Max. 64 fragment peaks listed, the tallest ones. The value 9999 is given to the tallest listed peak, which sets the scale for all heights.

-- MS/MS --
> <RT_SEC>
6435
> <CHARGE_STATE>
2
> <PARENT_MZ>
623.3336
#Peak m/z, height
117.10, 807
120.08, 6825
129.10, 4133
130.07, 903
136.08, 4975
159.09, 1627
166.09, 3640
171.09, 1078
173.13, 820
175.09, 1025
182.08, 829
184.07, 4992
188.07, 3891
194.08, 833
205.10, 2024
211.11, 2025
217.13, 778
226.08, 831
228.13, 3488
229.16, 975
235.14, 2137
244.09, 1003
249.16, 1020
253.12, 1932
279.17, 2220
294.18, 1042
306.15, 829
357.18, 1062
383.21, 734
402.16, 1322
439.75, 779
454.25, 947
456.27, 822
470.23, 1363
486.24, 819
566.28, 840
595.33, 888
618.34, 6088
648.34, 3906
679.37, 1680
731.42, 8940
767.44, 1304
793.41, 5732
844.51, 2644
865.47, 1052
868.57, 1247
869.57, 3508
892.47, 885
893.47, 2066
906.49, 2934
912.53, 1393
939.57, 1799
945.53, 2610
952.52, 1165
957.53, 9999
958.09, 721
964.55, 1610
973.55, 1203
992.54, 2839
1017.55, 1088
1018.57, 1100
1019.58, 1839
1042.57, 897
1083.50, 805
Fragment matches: 205.10 y1, 618.34 y5, 731.42 y6, 844.51 y7, 973.55 y8, 402.16 b4, 456.27 y3-H2O, 159.09 immonium W
ID: SANEILGSLRW
P(correct): 0.99
Mods: none; Molecular formula: C55H88N16O17; Calculated mass: 1244.6513 Da; Mass error: +1.1 ppm; Backbone bonds with an ion: 5 of 10; From protein: Midasin (MDN1, Q9NU22); Residues: 2713-2723

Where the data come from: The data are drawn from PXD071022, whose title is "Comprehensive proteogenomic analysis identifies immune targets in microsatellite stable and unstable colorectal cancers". Species: Homo sapiens. Experimental condition: material: primary tumor tissue (colon); clinical group: colorectal adenocarcinoma; extract: HLA class I peptides (W6/32 immunoprecipitation). No enzymatic digestion preceded the measurement of these peptides. MS instrument: Orbitrap Ascend.